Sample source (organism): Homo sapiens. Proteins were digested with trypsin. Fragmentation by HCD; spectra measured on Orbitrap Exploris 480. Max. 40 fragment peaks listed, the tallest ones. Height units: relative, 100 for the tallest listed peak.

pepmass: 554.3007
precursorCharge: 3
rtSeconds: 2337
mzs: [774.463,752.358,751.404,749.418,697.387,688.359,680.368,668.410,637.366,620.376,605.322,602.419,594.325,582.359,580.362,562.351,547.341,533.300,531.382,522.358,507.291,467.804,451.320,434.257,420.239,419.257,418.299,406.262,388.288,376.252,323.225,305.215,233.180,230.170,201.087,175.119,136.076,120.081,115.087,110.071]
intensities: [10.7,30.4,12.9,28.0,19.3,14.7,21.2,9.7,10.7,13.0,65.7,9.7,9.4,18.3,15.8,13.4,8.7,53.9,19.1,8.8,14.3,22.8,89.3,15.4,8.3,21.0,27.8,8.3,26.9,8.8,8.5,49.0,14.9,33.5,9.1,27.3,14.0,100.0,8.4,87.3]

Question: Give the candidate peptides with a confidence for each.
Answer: {"(+304.21)-DAGGM(+15.99)VIDMK(+304.21)": "confident, 99%"}

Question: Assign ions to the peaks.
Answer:
m/z 305.215: tag ion
m/z 420.239: b1
m/z 451.320: y1
m/z 582.359: y2
m/z 605.322: b4
m/z 688.359: b5-CH4SO
m/z 697.387: y3
m/z 752.358: b5

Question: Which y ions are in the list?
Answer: y1, y2 and y3.